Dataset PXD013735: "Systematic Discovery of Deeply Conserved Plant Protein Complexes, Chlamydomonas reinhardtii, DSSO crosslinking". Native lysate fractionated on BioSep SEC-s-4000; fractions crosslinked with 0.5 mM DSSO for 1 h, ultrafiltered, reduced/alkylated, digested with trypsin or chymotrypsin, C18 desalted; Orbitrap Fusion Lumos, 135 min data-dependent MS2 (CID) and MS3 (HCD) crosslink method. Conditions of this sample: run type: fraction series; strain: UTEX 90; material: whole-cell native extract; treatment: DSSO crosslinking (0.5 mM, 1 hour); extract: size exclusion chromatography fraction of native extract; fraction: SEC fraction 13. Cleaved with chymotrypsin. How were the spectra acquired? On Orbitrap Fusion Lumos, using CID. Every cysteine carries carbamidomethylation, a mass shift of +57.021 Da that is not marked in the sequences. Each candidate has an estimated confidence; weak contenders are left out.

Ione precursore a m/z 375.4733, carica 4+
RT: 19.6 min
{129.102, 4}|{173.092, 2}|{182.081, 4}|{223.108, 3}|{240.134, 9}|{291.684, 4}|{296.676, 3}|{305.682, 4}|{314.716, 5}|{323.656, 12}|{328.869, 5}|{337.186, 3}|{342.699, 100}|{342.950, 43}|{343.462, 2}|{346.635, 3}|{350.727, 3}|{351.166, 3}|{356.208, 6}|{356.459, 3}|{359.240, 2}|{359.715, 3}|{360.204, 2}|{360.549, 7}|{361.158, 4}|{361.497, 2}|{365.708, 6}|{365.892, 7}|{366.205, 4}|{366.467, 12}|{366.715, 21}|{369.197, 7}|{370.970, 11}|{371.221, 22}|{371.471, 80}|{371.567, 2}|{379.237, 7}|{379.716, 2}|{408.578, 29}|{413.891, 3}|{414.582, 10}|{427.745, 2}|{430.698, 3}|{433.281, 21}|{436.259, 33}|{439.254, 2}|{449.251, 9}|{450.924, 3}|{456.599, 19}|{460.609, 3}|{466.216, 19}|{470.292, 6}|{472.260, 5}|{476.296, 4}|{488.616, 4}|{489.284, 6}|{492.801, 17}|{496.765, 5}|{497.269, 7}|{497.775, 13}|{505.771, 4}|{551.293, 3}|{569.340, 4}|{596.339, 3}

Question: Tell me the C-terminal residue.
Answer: It is leucine or isoleucine (L/I).

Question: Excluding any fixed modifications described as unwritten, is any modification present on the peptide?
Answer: The answer is no.

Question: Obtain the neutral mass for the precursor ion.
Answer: Taking the proton mass 1.00728 off the m/z and then multiplying by 4 gives 1497.864 Da.

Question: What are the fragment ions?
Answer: 359.240: y3 +ARL; 314.716: y5++ +RI; 379.237: y6++ +E; 436.259: y7++ +N; 492.801: y8++ +L; 328.869: y8+++; 371.567: y9+++ +K; 414.582: y10+++ +E; 456.599: b11+++; 427.745: y7-NH3++; 240.134: b2-H2O; 497.269: b4-H2O; 305.682: b5-H2O++; 505.771: b8-NH3++; 370.970: precursor-H2O++++

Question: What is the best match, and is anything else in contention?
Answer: EKEKLNERIARL
Match probability: 99%

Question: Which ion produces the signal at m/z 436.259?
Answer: The ion observed at m/z 436.259 is y7++. It represents the last 7 residues (NERIARL), charge 2+.